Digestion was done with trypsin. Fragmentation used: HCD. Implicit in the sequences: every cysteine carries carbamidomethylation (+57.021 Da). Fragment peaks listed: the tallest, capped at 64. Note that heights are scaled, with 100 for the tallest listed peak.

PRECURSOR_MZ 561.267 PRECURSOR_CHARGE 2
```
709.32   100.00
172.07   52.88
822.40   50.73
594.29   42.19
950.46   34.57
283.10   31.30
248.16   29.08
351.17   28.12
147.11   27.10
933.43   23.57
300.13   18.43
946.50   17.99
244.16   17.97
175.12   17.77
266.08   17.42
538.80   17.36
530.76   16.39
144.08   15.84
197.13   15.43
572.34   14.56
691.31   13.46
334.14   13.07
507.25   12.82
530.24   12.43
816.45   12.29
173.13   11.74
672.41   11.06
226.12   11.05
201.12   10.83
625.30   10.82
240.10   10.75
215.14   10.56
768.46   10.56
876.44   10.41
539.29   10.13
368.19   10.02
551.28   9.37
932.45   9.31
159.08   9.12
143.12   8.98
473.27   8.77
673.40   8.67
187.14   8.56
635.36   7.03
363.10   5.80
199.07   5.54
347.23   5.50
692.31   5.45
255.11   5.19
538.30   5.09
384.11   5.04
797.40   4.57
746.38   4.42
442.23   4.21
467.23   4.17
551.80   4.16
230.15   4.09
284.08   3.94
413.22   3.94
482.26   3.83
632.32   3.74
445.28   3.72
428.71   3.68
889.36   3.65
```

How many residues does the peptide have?
Its length is 9 residues.

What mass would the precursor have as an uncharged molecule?
With 1.00728 as the proton mass, (m/z − 1.00728) × 2 = 1120.519 Da.

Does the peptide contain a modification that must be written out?
The answer is yes: carbamylation on the N-terminus.

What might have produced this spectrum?
[Carbamyl]-QQLDSCVTK
P(correct): 0.99
Other possibilities: nothing close

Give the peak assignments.
709.32 = y_6, 172.07 = b_1, 822.40 = y_7, 594.29 = y_5, 950.46 = y_8, 283.10 = b_2-NH3, 248.16 = y_2, 147.11 = y_1, 933.43 = y_8-NH3, 300.13 = b_2, 144.08 = a_1, 507.25 = y_4, 173.13 = internal VT-CO, 201.12 = internal VT, 932.45 = y_8-H2O, 363.10 = internal DSC, 347.23 = y_3, 230.15 = y_2-H2O

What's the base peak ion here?
The ion observed at m/z 709.32 is y_6. It represents the last 6 residues (DSCVTK), charge 1+.

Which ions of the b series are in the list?
b1 and b2.

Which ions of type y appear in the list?
y1, y2, y3, y4, y5, y6, y7 and y8.